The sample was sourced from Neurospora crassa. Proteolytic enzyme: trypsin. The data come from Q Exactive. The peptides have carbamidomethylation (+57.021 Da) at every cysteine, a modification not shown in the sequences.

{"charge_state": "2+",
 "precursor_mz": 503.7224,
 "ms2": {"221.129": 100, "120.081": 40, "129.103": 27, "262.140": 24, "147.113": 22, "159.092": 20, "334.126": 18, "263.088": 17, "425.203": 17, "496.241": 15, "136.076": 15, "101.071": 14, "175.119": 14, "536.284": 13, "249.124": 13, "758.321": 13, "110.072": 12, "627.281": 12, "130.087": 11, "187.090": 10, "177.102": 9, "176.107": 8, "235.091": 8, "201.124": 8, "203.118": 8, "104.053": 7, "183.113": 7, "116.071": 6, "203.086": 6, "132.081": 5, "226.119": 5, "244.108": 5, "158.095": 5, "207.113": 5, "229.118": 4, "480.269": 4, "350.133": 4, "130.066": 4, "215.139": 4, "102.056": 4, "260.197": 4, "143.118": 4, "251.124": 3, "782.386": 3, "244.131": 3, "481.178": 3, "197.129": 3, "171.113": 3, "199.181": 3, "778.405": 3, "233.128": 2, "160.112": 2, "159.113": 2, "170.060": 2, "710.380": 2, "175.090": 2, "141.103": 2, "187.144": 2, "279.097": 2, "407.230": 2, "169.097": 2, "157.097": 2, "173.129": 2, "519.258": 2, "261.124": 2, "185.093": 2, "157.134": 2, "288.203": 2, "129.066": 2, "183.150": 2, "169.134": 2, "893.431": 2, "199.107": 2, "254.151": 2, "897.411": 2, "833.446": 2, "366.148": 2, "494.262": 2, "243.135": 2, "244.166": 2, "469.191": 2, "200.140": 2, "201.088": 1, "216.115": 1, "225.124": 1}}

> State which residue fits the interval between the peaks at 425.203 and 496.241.
A residue mass of 71.037, that of alanine (A), matches the observed gap of 71.038.

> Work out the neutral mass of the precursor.
The m/z less the proton mass (1.00728), all multiplied by 2, is 1005.430 Da.

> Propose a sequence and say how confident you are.
TFMMAYDK
Match probability: 99%

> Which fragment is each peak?
y1 147.113, y2 262.140, y3 425.203, y4 496.241, y5 627.281, y6 758.321, b2 249.124, y1-H2O 129.103, y1-NH3 130.087, y2-H2O 244.131, a2 221.129, int MA-CO 175.090, int MA 203.086, int MM 263.088, int YD 279.097, int MMA 334.126, int AYD 350.133, int MAY 366.148, int MAYD 481.178, immonium M 104.053, immonium F 120.081, immonium Y 136.076

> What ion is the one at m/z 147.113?
Ion y1 is the peak at m/z 147.113: the last residue (K), charge 1+.